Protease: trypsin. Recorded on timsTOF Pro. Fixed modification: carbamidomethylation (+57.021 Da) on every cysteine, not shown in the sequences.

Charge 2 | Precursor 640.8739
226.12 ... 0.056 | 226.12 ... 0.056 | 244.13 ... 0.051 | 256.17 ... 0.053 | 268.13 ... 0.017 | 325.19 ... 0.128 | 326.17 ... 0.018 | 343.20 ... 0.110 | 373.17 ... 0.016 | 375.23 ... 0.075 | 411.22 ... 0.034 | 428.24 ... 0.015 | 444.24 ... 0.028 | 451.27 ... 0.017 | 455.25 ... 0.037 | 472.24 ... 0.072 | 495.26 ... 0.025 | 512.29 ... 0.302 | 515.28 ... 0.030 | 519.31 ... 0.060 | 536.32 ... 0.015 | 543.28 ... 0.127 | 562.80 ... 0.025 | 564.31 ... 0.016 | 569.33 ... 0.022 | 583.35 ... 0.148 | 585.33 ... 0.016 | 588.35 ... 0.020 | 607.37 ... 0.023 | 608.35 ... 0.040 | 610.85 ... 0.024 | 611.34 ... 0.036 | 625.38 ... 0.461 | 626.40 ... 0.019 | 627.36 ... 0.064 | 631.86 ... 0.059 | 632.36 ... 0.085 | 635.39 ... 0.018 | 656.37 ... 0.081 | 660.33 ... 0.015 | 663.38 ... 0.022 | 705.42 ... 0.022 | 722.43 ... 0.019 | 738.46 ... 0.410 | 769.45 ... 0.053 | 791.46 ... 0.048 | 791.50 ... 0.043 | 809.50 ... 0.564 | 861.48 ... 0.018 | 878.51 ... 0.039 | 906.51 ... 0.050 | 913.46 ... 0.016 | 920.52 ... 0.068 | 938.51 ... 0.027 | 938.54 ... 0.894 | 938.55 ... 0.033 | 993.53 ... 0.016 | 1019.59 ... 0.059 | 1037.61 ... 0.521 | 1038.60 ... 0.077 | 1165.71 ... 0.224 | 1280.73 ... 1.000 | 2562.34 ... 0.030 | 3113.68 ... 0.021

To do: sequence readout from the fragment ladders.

The precursor has m/z 640.8739 and charge 2+, which gives a neutral mass of 1279.733 Da.

y ions, from the C-terminus, starting at water plus a proton (19.018):
y(n) 375.23: +356.21 = a stretch that the mass alone does not identify
y(n) 512.29: +137.06 = H
y(n) 625.38: +113.09 = L/I
y(n) 738.46: +113.08 = L/I
y(n) 809.50: +71.04 = A
y(n) 938.54: +129.04 = E
y(n) 1037.61: +99.07 = V
y(n) 1165.71: +128.10 = K
MH+ exceeds the last y ion by 115.03, corresponding to D

b ions read from the N-terminal end; the starting point is a proton (1.007):
b2 244.13: +243.12 = a gap that may be D + K, or R + S (this step gives no order)
b3 343.20: +99.07 = V
b4 472.24: +129.04 = E
b5 543.28: +71.04 = A
b6 656.37: +113.09 = L/I
b7 769.45: +113.08 = L/I
b8 906.51: +137.06 = H
b9 993.53: +87.02 = S
What is left from the last b ion to MH+ less water: 269.20 = a gap that may be L/I + R (this step gives no order)

From these steps alone: DKVEALLHS{269.20}. Each L may be isoleucine.

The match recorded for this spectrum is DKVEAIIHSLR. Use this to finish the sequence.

Gap 269.20 -> LR (269.185)
The peptide's calculated mass is 1279.725 Da.

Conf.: 0.99
Labelled peaks: 375.23 y3+, 512.29 y4+, 625.38 y5+, 738.46 y6+, 809.50 y7+, 938.54 y8+, 1037.61 y9+, 519.31 y9++, 1165.71 y10+, 583.35 y10++, 244.13 b2+, 343.20 b3+, 472.24 b4+, 543.28 b5+, 656.37 b6+, 769.45 b7+, 906.51 b8+, 993.53 b9+, 495.26 y4-NH3+, 607.37 y5-H2O+, 608.35 y5-NH3+, 791.50 y7-H2O+, 1019.59 y9-H2O+, 226.12 b2-H2O+, 325.19 b3-H2O+, 326.17 b3-NH3+, 515.28 a5+, 878.51 a8+, 631.86 parent-H2O++, 632.36 parent-NH3++, 1280.73 parent+, 451.27 int(IIHS)